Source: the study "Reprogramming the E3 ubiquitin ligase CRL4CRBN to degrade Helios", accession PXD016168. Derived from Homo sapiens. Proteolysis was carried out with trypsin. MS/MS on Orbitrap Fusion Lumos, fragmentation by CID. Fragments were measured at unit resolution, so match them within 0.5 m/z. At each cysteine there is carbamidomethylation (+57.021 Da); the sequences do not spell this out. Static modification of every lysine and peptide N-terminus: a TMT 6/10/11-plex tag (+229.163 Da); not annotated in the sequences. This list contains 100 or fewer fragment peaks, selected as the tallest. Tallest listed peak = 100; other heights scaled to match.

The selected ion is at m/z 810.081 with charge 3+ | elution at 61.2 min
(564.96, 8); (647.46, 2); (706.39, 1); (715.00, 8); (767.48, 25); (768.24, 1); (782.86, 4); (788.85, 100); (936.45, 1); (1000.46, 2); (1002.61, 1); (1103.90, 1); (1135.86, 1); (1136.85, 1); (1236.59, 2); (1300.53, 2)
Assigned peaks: 564.96 [y8^2]; 715.00 [y11^2]; 1000.46 [b6]; 1300.53 [b9]
Call: M(ox)M(ox)ETMDQGDVIIRPSSK (very low, 25%); alternatively M(ox)METM(ox)DQGDVIIRPSSK (very low, 20%); alternatively MM(ox)ETM(ox)DQGDVIIRPSSK (very low, 15%)
Measured neutral mass: 2427.221 Da